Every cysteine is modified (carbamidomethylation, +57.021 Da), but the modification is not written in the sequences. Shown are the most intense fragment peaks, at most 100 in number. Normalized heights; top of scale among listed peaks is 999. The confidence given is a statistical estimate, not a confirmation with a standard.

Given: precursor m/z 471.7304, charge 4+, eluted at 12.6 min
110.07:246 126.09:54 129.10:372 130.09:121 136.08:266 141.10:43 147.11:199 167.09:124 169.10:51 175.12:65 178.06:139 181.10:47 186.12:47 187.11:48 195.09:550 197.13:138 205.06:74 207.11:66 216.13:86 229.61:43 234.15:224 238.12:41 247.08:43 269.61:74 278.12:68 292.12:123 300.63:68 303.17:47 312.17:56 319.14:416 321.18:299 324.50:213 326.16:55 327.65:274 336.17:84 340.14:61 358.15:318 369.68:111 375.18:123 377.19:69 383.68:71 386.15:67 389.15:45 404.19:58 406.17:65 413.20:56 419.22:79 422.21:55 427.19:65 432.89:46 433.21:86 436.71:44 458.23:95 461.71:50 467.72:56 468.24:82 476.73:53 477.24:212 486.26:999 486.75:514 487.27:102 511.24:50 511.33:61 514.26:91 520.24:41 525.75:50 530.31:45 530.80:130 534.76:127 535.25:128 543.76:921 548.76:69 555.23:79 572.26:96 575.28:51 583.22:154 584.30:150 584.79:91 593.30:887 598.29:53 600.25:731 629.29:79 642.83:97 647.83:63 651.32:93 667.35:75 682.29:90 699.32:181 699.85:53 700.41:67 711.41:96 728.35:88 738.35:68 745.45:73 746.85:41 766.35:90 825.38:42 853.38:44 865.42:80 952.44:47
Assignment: GHYQNVVDVREEHSSK - 0.99
Chemical formula: C79H122N26O28 | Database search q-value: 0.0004 | From protein: Semenogelin-2 (SEMG2, Q02383) | Taxon: Homo sapiens | Precursor neutral mass: 1882.892 Da | Residues the ladder does not order: G1-H2, R10-E11
Peak assignments:
- 543.76: y9(2+)
- 593.30: y10(2+)
- 600.25: b5
- 195.09: b2
- 129.10: y1-H2O
- 358.15: b3
- 321.18: y3
- 136.08: immonium Y
- 110.07: immonium H
- 234.15: y2
- 324.50: y8(3+)
- 477.24: y8-H2O(2+)
- 147.11: y1
- 699.32: b6
- 583.22: b5-NH3
- 535.25: y9-NH3(2+)
- 534.76: y9-H2O(2+)
- 167.09: a2
- 130.09: y1-NH3
- 642.83: y11(2+)
- 572.26: a5
- 458.23: y4
- 514.26: internal VREE
- 682.29: b6-NH3
- 216.13: y2-H2O
- 433.21: b11(3+)
- 300.63: b5(2+)
- 406.17: internal YQN
- 340.14: b3-H2O
- 699.85: y12(2+)
- 303.17: y3-H2O
- 436.71: y7(2+)

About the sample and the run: Organism(s): Homo sapiens. Sample details: material: sperm; extract: acid-extracted protamines, gel bands of protamine 1 and 2. The enzyme used for digestion was trypsin. The instrument in this experiment was Orbitrap Fusion Lumos.